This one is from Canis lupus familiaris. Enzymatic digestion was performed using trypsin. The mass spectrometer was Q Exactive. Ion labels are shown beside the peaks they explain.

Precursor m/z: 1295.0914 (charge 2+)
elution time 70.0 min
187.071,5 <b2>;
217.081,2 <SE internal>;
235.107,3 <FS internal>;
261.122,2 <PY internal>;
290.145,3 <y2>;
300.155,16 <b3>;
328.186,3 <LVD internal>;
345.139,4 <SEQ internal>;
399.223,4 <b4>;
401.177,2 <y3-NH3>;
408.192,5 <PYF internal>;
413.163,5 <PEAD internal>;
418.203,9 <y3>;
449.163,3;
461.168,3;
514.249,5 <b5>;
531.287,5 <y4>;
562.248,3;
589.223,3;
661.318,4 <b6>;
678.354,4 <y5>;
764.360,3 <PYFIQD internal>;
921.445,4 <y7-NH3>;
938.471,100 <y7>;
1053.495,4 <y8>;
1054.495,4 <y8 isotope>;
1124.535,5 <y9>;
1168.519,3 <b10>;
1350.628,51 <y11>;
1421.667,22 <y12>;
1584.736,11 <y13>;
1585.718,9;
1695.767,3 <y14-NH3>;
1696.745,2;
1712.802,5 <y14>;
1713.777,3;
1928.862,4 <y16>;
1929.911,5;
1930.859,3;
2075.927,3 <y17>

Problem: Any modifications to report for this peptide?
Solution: Negative.

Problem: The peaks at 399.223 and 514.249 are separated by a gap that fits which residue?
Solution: Subtraction gives 115.026, which matches the residue mass of aspartate (D) (115.027).

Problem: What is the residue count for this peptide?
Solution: It has 22 residues.

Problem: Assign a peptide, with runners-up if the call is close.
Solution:
  DALVDFSEQYAPEADPYFIQDR [0.99]

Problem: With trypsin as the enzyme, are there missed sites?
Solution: Zero.

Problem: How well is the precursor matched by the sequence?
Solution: theoretical_mz=1295.0926; error=-1.0 ppm.